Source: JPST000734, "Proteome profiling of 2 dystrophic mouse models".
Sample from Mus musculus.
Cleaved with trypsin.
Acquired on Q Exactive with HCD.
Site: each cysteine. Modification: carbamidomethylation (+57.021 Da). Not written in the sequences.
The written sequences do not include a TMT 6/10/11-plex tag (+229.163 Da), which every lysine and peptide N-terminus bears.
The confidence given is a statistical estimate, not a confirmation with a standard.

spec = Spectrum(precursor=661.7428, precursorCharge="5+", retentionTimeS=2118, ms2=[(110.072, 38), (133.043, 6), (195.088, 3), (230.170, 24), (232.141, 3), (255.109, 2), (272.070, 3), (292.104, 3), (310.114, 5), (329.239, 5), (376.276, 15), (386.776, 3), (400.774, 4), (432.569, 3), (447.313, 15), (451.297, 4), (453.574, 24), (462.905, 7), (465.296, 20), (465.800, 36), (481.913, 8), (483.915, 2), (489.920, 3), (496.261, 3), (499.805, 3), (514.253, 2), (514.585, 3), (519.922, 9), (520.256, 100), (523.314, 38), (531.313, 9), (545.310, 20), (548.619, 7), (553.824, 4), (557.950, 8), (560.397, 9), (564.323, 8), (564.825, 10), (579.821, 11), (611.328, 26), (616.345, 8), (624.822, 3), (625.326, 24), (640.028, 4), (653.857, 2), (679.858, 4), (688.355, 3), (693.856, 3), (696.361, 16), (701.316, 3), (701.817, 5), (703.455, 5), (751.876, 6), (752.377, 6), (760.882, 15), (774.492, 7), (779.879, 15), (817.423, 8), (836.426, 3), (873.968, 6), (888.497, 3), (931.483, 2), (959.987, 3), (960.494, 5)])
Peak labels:
110.072  Imm-H
133.043  Imm-C(cam)
195.088  internal HG
230.170  intact tag
310.114  internal HGD
329.239  b1
376.276  y1
400.774  b3²⁺
447.313  y2
462.905  b7³⁺
465.296  b4²⁺
465.800  y6²⁺
481.913  b8³⁺
520.256  b9³⁺
523.314  y7²⁺
545.310  b5²⁺
557.950  b10³⁺
560.397  y3
616.345  y9²⁺
625.326  b6²⁺
693.856  b7²⁺
696.361  y10²⁺
703.455  y4
751.876  y11-H2O²⁺
752.377  y11-H2O²⁺ 13C
760.882  y11²⁺
774.492  y5
779.879  b9²⁺
817.423  y12²⁺
836.426  b10²⁺
873.968  y13²⁺
931.483  y14²⁺
959.987  y15²⁺
960.494  y15²⁺ 13C
Peptide call: VNKECCHGDLLECADDRAE[Methyl]LAK (probable)
Modified residues: methylation on E19 | Chemical formula: C129[13C]12H233N36[15N]3O45S3 | Monoisotopic mass: 3303.6619 Da | Bonds covered: 19 of 21 | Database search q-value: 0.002 | From protein: Albumin (Alb, P07724) | Residues: 265-286 | Taxon: Mus musculus | Neutral mass: 3303.678 Da | Residues whose order the peaks leave open: N2-K3, A14-D15